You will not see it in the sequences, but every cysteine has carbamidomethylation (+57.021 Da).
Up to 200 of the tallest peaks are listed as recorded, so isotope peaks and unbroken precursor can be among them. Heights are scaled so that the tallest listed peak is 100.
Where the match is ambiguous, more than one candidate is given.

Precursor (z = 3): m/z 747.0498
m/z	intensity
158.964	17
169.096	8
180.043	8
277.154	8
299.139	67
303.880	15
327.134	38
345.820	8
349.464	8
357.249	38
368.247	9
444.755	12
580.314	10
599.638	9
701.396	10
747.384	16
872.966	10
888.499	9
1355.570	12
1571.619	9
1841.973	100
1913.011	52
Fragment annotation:
357.249,y(3) +PLK
701.396,y(12) 2+
872.966,y(15) 2+ +IDD
1841.973,y(16) +P
1913.011,y(17) +A
327.134,b(2) +YY
299.139,a(2)
169.096,internal-AP
Sequence: YYAPIDDRPGPDVLFYPLK
Reliability: fairly high, 90%
Elemental formula: C108H155N23O29
Theoretical neutral mass: 2238.1361 Da
Share of listed intensity explained: 68%
Backbone bonds with an ion: 5 of 18
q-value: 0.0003
Source protein: Uncharacterized protein (NVIE_012040, A0A060HIU4)
Protein positions: 41-59

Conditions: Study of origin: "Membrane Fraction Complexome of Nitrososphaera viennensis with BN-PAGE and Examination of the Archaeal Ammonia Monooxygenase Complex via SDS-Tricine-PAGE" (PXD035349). Derived from Nitrososphaera viennensis EN76. The study characterises the membrane protein complexes of the ammonia-oxidizing archaeon Nitrososphaera viennensis to determine the subunit composition of the ammonia monooxygenase (AMO) complex. Membrane proteins from bioreactor-grown cells were separated by blue native PAGE, and gel bands were analysed by proteomics. The main AMO band was further resolved by SDS-Tricine-PAGE, and an AmoC band was digested with trypsin, chymotrypsin or GluC to distinguish AmoC homologs. Sample details: strain: EN76; material: membrane fraction; medium: freshwater medium with ammonium chloride and pyruvate; setting: continuous bioreactor culture; extract: n-dodecyl-beta-D-maltoside solubilised membrane proteins, gel bands. The proteins underwent trypsin digestion. Spectra from Q Exactive HF. Note that fragments of known charge are reported as if singly charged.